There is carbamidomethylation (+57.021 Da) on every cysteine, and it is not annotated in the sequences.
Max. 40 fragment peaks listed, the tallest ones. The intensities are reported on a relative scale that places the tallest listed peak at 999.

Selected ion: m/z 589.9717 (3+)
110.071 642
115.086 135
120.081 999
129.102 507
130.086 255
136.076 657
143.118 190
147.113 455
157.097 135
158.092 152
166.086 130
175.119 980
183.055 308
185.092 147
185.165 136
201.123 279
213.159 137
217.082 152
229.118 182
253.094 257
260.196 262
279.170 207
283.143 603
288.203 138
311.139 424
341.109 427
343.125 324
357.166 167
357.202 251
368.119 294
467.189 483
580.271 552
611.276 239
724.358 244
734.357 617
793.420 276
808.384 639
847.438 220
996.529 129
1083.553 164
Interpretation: DHDVILDILSEEELK, 99%
Modified residues: none
Monoisotopic mass: 1766.8938 Da
Backbone bonds with an ion: 9 of 14
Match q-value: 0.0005
Ions assigned: 110.07 = imm(H), 129.10 = y1-H2O, 130.09 = y1-NH3, 147.11 = y1, 253.09 = b2, 260.20 = y2, 368.12 = b3, 467.19 = b4, 580.27 = b5, 734.36 = y6, 808.38 = b7, 847.44 = y7

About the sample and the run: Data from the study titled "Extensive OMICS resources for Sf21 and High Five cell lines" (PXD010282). Species in the dataset: Spodoptera frugiperda and Trichoplusia ni. Conditions of this sample: strain: Sf21; material: cells; extract: tryptic peptides, high pH reversed-phase prefractionated; method: MaxQuant Andromeda peak list, HCD FTMS. Enzymatic digestion was performed using trypsin. Processing: isotope clusters collapsed and converted to charge 1; other peaks left as measured.